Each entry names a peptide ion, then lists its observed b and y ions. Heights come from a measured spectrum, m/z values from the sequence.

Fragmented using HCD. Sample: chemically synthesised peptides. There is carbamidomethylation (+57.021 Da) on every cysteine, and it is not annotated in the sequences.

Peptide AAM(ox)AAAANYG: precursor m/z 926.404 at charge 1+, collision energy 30
143.081=5 b2; 239.103=4 y2; 290.117=61 b3; 353.146=5 y3; 361.154=87 b4; 424.183=3 y4; 432.191=100 b5; 495.220=3 y5
503.228=83 b6; 574.265=38 b7; 688.308=10 b8; 851.372=14 b9

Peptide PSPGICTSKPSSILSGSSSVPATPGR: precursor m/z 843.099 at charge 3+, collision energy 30
175.119=2 y1; 185.092=10 b2; 299.669=10 y6^2+; 329.193=13 y3; 339.166=5 b4; 430.241=4 y4; 452.250=8 b5; 501.278=3 y5
598.331=100 y6; 608.320=2 y13^2+; 612.281=4 b6; 656.832=2 b13^2+; 697.399=9 y7; 756.890=2 b15^2+; 784.431=16 y8; 871.463=14 y9
928.456=6 b9; 958.495=12 y10; 1015.517=23 y11; 1038.523=6 y21^2+; 1095.065=1 y22^2+; 1102.549=32 y12; 1123.576=2 y23^2+; 1172.102=6 y24^2+
1199.573=1 b12; 1215.633=12 y13; 1312.657=2 b13; 1328.717=2 y14; 1425.741=1 b14; 1599.834=4 y17

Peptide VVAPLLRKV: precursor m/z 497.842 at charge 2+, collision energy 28
199.144=74 b2; 270.181=23 b3; 314.729=1 y5^2+; 363.255=83 y6^2+; 398.774=96 y7^2+; 402.282=3 y3; 448.308=13 y8^2+; 515.366=9 y4
628.450=11 y5; 725.503=100 y6; 796.540=81 y7; 895.609=6 y8

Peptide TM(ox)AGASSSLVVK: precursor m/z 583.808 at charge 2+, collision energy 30
147.113=8 y1; 246.181=13 y2; 249.090=56 b2; 320.127=15 b3; 345.250=6 y3; 377.149=5 b4; 448.186=3 b5; 458.334=2 y4
533.284=6 y11^2+; 545.366=3 y5; 632.398=8 y6; 719.430=23 y7; 790.467=11 y8; 822.366=2 b9; 847.488=44 y9; 918.525=100 y10
921.435=2 b10; 1065.561=2 y11

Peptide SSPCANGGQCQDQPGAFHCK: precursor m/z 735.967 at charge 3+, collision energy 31
147.113=3 y1; 175.071=16 b2; 307.143=15 y2; 360.168=2 y6^2+; 408.695=37 y7^2+; 444.202=16 y3; 591.271=11 y4; 662.308=5 y5
674.282=5 y11^2+; 719.329=14 y6; 766.822=4 y13^2+; 795.333=11 y14^2+; 816.382=100 y7; 852.354=10 y15^2+; 887.873=12 y16^2+; 944.441=6 y8
967.888=14 y17^2+; 1016.415=23 y18^2+; 1059.468=14 y9; 1347.557=2 y11

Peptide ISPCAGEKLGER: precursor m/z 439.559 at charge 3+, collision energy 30
175.119=7 y1; 201.123=20 b2; 237.637=1 y4^2+; 301.685=1 y5^2+; 361.183=16 y3; 394.717=2 y7^2+; 430.235=8 y8^2+; 474.267=13 y4
510.251=40 y9^2+; 558.777=100 y10^2+; 602.293=32 y11^2+; 731.405=3 y6; 788.426=19 y7; 859.463=29 y8; 1019.494=15 y9